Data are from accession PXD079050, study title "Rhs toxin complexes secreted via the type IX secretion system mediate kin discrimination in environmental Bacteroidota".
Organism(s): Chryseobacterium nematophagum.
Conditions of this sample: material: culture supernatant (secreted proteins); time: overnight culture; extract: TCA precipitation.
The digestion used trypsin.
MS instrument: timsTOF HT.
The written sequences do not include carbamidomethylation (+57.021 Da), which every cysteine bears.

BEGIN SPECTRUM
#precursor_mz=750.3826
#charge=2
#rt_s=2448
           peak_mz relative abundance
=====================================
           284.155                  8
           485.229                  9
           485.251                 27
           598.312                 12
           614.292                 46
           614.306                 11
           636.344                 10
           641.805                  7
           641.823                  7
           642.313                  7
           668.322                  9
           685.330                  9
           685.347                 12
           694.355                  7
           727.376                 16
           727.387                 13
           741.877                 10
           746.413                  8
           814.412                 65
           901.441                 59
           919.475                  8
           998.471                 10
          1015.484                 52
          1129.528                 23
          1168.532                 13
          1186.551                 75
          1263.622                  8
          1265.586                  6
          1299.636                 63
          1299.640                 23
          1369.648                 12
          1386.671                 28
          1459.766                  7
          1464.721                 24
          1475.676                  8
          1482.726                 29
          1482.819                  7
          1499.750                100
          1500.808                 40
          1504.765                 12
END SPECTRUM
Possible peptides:
* ISLGNNSSIEYFR, probability 99%
Modified residues: none
Molecular formula: C66H102N18O22
Mass error: +6.0 ppm
Share of listed intensity explained: 68%
Bond coverage: 10 of 12
Source protein: Uncharacterized protein (D1632_04400, A0A3M7LFU8)
Residues: 212-224
Taxon: Chryseobacterium nematophagum
Precursor neutral mass: 1498.751 Da
Order not shown by the fragments: Y11-R13
Fragment ions: 485.251 (y3 +YFR) | 614.292 (y4 +E) | 727.376 (y5 +I) | 814.412 (y6 +S) | 901.441 (y7 +S) | 1015.484 (y8 +N) | 1129.528 (y9 +N) | 1186.551 (y10 +G) | 1299.636 (y11 +L) | 1386.671 (y12 +S) | 1168.532 (y10-H2O) | 641.805 (y11-NH3++) | 1369.648 (y12-NH3) | 685.330 (y12-NH3++) | 998.471 (b10-NH3) | 1499.750 (prec) | 642.313 (y11-NH3++ iso1)